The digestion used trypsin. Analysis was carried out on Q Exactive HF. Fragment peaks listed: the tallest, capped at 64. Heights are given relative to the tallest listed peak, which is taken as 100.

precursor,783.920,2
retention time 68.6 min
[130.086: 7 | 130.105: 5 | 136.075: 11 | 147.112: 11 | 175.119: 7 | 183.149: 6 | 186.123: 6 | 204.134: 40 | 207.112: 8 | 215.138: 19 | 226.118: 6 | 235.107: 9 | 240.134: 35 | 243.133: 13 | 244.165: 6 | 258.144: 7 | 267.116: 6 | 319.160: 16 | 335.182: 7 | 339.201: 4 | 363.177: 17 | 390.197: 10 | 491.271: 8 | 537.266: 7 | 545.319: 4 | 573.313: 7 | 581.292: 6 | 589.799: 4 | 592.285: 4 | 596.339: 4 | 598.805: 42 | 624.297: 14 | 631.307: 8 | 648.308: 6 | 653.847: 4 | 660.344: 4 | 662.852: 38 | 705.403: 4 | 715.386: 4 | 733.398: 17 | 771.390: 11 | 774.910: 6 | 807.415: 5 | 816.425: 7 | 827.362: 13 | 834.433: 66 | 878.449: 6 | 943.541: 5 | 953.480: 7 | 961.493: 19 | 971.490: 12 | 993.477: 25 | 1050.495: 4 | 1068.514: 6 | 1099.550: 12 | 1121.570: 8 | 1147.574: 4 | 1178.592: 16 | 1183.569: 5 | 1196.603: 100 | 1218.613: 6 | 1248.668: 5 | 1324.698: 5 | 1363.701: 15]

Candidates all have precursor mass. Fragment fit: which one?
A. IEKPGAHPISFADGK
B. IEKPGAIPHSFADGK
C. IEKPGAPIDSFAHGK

A, IEKPGAHPISFADGK. Matched b and y ions by option: 19 for A, 17 for B and 11 for C.

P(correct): 0.99
Peak assignments: 147.11 [y1], 204.13 [y2], 319.16 [y3], 390.20 [y4], 537.27 [y5], 624.30 [y6], 834.43 [y8], 971.49 [y9], 1099.55 [y11], 1196.60 [y12], 598.81 [y12²⁺], 1324.70 [y13], 662.85 [y13²⁺], 243.13 [b2], 596.34 [b6], 733.40 [b7], 943.54 [b9], 1248.67 [b12], 1363.70 [b13], 130.09 [y1-NH3], 186.12 [y2-H2O], 816.43 [y8-H2O], 953.48 [y9-H2O], 1178.59 [y12-H2O], 589.80 [y12-H2O²⁺], 653.85 [y13-H2O²⁺], 715.39 [b7-H2O], 215.14 [a2], 705.40 [a7], 774.91 [precursor-H2O²⁺], 207.11 [internal SF-CO], 226.12 [internal PGA], 235.11 [internal SF], 240.13 [internal EK-H2O], 258.14 [internal EK], 363.18 [internal PGAH], 573.31 [internal PGAHPI], 631.31 [internal PISFAD]